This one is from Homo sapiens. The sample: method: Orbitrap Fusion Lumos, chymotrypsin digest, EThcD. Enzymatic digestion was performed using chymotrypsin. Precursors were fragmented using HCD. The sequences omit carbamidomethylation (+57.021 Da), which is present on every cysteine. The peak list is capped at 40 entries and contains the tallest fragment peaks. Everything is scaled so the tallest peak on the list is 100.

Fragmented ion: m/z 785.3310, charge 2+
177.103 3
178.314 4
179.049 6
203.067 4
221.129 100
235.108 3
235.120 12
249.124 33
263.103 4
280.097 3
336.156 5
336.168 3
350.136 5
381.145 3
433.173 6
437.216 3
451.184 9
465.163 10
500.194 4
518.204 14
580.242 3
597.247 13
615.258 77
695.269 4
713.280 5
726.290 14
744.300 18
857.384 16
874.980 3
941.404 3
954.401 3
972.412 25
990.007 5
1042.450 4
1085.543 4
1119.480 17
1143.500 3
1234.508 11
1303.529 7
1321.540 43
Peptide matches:
* TFSDFDIEPHTTC [0.99]
Chemical formula: C68H96N16O25S; Share of listed intensity explained: 94%; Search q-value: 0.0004; Measured neutral mass: 1568.647 Da; Cleavage: one end was not made by the enzyme
Annotated peaks:
179.049  y1
203.067  int(SD)
221.129  a2
235.108  int(FS)
235.120  int(PH)
249.124  b2
263.103  int(DF)
280.097  y2
336.156  b3
336.168  int(PHT)
350.136  int(FSD)
381.145  y3
433.173  b4-H2O
437.216  int(PHTT)
451.184  b4
465.163  int(SDFD)
500.194  y4-H2O
518.204  y4
580.242  b5-H2O
597.247  y5-H2O
615.258  y5
695.269  b6-H2O
713.280  b6
726.290  y6-H2O
744.300  y6
857.384  y7
954.401  y8-H2O
972.412  y8
1119.480  y9
1234.508  y10
1303.529  y11-H2O
1321.540  y11